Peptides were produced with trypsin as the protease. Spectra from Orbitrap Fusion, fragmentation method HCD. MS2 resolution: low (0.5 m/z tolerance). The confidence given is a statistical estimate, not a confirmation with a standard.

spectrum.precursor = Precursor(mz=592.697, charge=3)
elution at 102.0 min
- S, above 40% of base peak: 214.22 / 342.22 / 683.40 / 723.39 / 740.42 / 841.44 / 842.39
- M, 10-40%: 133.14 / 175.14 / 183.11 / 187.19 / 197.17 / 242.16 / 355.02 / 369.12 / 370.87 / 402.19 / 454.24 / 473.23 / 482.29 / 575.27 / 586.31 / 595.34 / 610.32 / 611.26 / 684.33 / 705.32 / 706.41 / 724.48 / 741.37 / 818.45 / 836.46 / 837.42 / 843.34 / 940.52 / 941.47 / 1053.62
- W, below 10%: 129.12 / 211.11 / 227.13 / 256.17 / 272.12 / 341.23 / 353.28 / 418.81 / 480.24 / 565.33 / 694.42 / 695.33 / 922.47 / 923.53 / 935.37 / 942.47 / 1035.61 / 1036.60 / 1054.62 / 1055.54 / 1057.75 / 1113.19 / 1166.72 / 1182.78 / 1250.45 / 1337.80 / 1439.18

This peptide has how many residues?
17 residues.

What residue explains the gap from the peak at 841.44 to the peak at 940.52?
gap=99.08; residue=valine (V); residue mass=99.07

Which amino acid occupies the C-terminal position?
R (arginine).

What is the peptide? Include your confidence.
QLPTGLLLVTGPLAINR
Confidence: firm, 99%

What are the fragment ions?
175.14 y1; 214.22 a2; 242.16 b2; 272.12 y2-NH3; 342.22 y6++; 370.87 y7++; 402.19 y3; 418.81 b8++; 473.23 y4; 480.24 b5-NH3; 575.27 y11-NH3++ or y11-H2O++; 586.31 y5; 610.32 b6; 611.26 b6 13C; 683.40 y6; 684.33 y6 13C; 705.32 b7-H2O; 706.41 b7-NH3; 723.39 b7; 724.48 b7 13C; 740.42 y7; 741.37 y7 13C; 818.45 b8-H2O; 836.46 b8; 837.42 b8 13C; 841.44 y8; 842.39 y8 13C; 922.47 y9-H2O; 923.53 y9-NH3; 935.37 b9; 940.52 y9; 941.47 y9 13C; 1035.61 y10-H2O; 1036.60 b10; 1053.62 y10; 1054.62 y10 13C; 1166.72 y11